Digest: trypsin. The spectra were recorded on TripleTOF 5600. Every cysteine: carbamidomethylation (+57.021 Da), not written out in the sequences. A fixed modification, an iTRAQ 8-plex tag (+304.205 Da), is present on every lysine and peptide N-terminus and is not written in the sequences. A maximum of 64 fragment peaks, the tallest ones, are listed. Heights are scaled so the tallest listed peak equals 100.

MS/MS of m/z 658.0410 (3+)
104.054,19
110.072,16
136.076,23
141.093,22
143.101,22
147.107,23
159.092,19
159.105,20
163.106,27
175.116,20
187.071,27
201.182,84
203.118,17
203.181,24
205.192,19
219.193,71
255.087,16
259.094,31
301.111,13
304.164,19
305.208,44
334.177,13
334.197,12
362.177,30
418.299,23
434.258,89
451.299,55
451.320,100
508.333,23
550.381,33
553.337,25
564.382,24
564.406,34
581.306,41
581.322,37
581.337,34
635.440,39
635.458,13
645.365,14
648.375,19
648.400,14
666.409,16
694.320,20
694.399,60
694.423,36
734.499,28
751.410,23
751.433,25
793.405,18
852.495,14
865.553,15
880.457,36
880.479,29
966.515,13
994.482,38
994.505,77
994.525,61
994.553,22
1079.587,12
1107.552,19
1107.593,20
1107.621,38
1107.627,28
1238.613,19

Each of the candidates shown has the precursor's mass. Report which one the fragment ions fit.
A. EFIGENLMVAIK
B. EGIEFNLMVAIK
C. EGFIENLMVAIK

A

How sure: 99%
Peaks accounted for: 451.32 -> y1 | 564.41 -> y2 | 635.44 -> y3 | 734.50 -> y4 | 865.55 -> y5 | 434.26 -> b1 | 581.32 -> b2 | 694.40 -> b3 | 751.43 -> b4 | 880.48 -> b5 | 994.51 -> b6 | 1107.59 -> b7 | 553.34 -> a2 | 666.41 -> a3 | 104.05 -> M immonium